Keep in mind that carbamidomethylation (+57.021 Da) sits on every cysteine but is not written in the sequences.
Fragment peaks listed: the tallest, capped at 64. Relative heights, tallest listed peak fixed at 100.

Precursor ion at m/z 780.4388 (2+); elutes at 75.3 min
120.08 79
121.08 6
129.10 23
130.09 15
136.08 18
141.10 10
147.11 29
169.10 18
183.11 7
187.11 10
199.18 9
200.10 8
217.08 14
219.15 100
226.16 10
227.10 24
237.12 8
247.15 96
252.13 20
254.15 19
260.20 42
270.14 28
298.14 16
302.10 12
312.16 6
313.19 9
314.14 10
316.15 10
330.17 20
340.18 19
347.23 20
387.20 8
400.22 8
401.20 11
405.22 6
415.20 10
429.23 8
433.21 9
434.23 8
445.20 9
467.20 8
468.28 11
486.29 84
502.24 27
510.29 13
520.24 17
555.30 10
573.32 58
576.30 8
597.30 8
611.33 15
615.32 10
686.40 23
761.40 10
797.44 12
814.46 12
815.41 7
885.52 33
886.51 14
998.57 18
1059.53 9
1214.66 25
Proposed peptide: VFVSELAQISPELK - 0.99
Modifications: none; Molecular formula: C72H118N16O22; Explained intensity: 61%; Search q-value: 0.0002; Taxon: Streptococcus pneumoniae; Order taken from the database: V1-F2, S4-A7, P11-E12
Peaks accounted for:
imm F 120.08
imm F isotope 121.08
y1-H2O 129.10
y1-NH3 130.09
y1 147.11
int. VS-H2O 169.10
int. VS 187.11
int. AQ 200.10
int. SE 217.08
a2 219.15
int. PE 227.10
b2 247.15
y2 260.20
int. LAQ 313.19
int. SPE 314.14
int. SEL 330.17
int. SELA 401.20
int. VSEL 429.23
y4-H2O 468.28
y4 486.29
y5 573.32
y6 686.40
y7-NH3 797.44
y7 814.46
y11 1214.66

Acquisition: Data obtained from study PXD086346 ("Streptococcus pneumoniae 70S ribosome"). Species: Streptococcus pneumoniae TIGR4. Experimental condition: strain: TIGR4; material: purified 70S ribosome; genotype: wild type; extract: in-gel trypsin digest, three gel slices. Digestion was done with trypsin. Acquisition was done on Q Exactive HF.